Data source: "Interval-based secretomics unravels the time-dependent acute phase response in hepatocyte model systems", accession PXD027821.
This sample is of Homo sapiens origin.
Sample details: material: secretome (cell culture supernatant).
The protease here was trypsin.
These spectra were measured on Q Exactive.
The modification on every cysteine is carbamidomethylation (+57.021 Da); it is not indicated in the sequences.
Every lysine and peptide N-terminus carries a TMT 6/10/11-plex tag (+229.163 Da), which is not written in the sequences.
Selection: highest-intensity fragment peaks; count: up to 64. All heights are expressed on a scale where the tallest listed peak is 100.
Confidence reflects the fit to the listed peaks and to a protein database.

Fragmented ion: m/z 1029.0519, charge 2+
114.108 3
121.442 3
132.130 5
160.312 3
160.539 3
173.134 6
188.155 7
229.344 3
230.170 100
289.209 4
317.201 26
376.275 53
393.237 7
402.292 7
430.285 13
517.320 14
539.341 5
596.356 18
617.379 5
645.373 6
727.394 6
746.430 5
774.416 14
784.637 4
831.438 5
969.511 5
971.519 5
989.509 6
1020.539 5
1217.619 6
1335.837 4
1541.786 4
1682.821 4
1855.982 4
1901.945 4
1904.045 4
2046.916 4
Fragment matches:
ion	m/z
y1	376.275
y2	539.341
y3	596.356
y4	727.394
y6	969.511
b1	317.201
b2	430.285
b3	517.320
b4	645.373
b5	774.416
b6	831.438
b8	989.509
b10	1217.619
a1	289.209
a2	402.292
a4	617.379
parent-NH3^2	1020.539
intact tag	230.170
Rank 1: SLSQEGASVEIMGYK
Assignment confidence: 99%
Modified residues: only the fixed ones
Monoisotopic mass: 2056.0916 Da
Intensity explained: 78%
Bond coverage: 13 of 14
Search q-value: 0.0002
Protein: DNA dC->dU-editing enzyme APOBEC-3F (APOBEC3F, Q8IUX4)
Organism: Homo sapiens
Precursor neutral mass: 2056.089 Da
Order not fixed by the main ion series: A7-S8